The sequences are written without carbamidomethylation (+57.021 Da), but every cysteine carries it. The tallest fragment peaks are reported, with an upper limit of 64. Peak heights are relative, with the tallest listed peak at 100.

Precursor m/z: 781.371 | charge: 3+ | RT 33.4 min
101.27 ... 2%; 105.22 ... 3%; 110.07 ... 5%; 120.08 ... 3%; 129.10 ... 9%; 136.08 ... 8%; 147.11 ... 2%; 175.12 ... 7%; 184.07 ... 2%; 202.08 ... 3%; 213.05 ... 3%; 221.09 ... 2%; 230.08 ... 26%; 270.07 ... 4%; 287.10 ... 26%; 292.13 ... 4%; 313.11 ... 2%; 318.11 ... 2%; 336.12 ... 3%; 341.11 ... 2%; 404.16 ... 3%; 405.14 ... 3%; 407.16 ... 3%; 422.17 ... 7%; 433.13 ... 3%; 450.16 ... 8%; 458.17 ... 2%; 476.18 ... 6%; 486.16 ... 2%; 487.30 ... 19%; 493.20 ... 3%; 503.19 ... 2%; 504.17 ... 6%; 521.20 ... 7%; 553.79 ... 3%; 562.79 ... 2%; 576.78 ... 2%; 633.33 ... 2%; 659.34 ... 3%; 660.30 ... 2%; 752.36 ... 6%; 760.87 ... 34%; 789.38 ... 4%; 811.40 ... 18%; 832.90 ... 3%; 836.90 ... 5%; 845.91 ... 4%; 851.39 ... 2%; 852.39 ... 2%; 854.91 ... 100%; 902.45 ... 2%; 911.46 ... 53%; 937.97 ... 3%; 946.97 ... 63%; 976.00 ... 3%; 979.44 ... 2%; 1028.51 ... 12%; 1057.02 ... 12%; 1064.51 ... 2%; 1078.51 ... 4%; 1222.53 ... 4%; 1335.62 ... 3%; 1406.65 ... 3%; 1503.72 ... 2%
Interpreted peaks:
ion	m/z
y1 +R	175.12
y5	487.30
y7 +GD	659.34
y10++ +QYR	553.79
y14++	760.87
y15++ +T	811.40
y16++ +S	854.91
y17++ +I	911.46
y18++ +A	946.97
y19++ +Y	1028.51
y20++ +G	1057.02
b2 +NN(deam)	230.08
b3 +G	287.10
b4 +Y	450.16
b5 +A	521.20
y13-NH3	1406.65
y14-NH3	1503.72
y14-NH3++	752.36
y16-H2O++	845.91
y17-H2O++	902.45
y18-H2O++	937.97
b2-NH3	213.05
b3-NH3	270.07
b4-NH3	433.13
b5-H2O	503.19
b5-NH3	504.17
a2	202.08
a4	422.17
a5	493.20
int. GY	221.09
int. QY	292.13
int. N(deam)GY	336.12
int. N(deam)GYA	407.16
imm Y	136.08
Suggested sequence: NN(deam)GYAISTPTSEQYRGDGIAAR
Match probability: 90%
Close rivals: N(deam)NGYAISTPTSEQYRGDGIAAR 10%
Modified residues: deamidation on N2; Formula: C98H152N30O37; Bonds covered: 11 of 21; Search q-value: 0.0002; Organism: Homo sapiens; Neutral mass: 2341.091 Da

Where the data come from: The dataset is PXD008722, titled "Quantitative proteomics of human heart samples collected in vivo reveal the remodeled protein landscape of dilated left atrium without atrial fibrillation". Taxonomy: Homo sapiens. Conditions of this sample: material: right atrium biopsy; clinical group: mitral valve regurgitation; fraction: 3. The sample was digested using trypsin. The instrument was Q Exactive, and the fragmentation method was HCD.